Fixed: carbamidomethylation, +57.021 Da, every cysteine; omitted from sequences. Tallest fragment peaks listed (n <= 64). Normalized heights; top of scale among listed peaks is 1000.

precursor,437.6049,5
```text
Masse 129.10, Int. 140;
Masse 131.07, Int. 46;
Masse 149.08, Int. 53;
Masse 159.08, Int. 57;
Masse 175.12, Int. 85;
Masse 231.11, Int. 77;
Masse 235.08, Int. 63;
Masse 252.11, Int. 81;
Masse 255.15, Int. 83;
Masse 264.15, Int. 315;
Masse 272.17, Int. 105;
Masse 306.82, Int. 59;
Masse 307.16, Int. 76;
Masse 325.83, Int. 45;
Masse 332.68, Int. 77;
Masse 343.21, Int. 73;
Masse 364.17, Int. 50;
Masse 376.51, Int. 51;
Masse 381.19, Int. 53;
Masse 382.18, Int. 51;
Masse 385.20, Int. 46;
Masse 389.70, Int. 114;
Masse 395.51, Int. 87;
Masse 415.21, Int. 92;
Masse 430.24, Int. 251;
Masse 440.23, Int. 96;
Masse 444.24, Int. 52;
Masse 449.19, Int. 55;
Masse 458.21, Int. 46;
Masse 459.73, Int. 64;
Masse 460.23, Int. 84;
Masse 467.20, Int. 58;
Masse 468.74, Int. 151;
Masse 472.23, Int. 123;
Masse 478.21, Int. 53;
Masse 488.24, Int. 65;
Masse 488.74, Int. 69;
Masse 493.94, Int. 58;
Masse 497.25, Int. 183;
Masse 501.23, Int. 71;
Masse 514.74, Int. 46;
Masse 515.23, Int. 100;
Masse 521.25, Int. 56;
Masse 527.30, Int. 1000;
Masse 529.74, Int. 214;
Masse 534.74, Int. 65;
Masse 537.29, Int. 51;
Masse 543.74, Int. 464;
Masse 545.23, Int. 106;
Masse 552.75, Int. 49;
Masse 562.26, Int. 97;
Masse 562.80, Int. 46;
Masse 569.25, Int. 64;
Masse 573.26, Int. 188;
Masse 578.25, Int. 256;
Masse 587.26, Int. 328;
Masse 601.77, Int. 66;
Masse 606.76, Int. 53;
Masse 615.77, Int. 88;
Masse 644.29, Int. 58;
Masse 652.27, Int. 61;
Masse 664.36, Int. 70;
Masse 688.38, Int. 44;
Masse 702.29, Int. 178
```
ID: EFRGDDGRGGGSGGTNHPSAPR
How sure: 99%
Modifications: none
Formula: C87H134N34O33
Mass error: +1.3 ppm
Explained intensity: 62%
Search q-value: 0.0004
Protein: Protein PRRC2A (Prrc2a, Q7TSC1)
Location: 1057-1078
Species: Mus musculus
Precursor neutral mass: 2182.988 Da
Stretches of unproven order: E1-G11
Matched peaks:
```text
Masse 129.10, Int. 140 none;
Masse 131.07, Int. 46 none;
Masse 149.08, Int. 53 none;
Masse 159.08, Int. 57 internal GT;
Masse 175.12, Int. 85 y1+;
Masse 231.11, Int. 77 none;
Masse 235.08, Int. 63 none;
Masse 252.11, Int. 81 internal NH;
Masse 255.15, Int. 83 y2-NH3+;
Masse 264.15, Int. 315 y5++;
Masse 272.17, Int. 105 y2+;
Masse 306.82, Int. 59 none;
Masse 307.16, Int. 76 none;
Masse 325.83, Int. 45 none;
Masse 332.68, Int. 77 y6++;
Masse 343.21, Int. 73 y3+;
Masse 364.17, Int. 50 none;
Masse 376.51, Int. 51 none;
Masse 381.19, Int. 53 y7-NH3++;
Masse 382.18, Int. 51 none;
Masse 385.20, Int. 46 none;
Masse 389.70, Int. 114 y7++;
Masse 395.51, Int. 87 none;
Masse 415.21, Int. 92 b3-H2O+;
Masse 430.24, Int. 251 y4+;
Masse 440.23, Int. 96 y8++;
Masse 444.24, Int. 52 none;
Masse 449.19, Int. 55 none;
Masse 458.21, Int. 46 b8-H2O++;
Masse 459.73, Int. 64 y9-H2O++;
Masse 460.23, Int. 84 none;
Masse 467.20, Int. 58 none;
Masse 468.74, Int. 151 y9++;
Masse 472.23, Int. 123 b4-H2O+;
Masse 478.21, Int. 53 none;
Masse 488.24, Int. 65 y10-H2O++;
Masse 488.74, Int. 69 y10-NH3++;
Masse 493.94, Int. 58 none;
Masse 497.25, Int. 183 y10++;
Masse 501.23, Int. 71 none;
Masse 514.74, Int. 46 none;
Masse 515.23, Int. 100 b10-H2O++;
Masse 521.25, Int. 56 none;
Masse 527.30, Int. 1000 y5+;
Masse 529.74, Int. 214 none;
Masse 534.74, Int. 65 none;
Masse 537.29, Int. 51 none;
Masse 543.74, Int. 464 b11-H2O++;
Masse 545.23, Int. 106 none;
Masse 552.75, Int. 49 b11++;
Masse 562.26, Int. 97 none;
Masse 562.80, Int. 46 none;
Masse 569.25, Int. 64 none;
Masse 573.26, Int. 188 none;
Masse 578.25, Int. 256 none;
Masse 587.26, Int. 328 b5-H2O+;
Masse 601.77, Int. 66 none;
Masse 606.76, Int. 53 none;
Masse 615.77, Int. 88 b13-H2O++;
Masse 644.29, Int. 58 none;
Masse 652.27, Int. 61 none;
Masse 664.36, Int. 70 y6+;
Masse 688.38, Int. 44 none;
Masse 702.29, Int. 178 b6-H2O+
```

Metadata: Derived from Mus musculus. Enzymatic digestion was performed using trypsin. Fragmentation was carried out by HCD, with LTQ Orbitrap Elite as the instrument.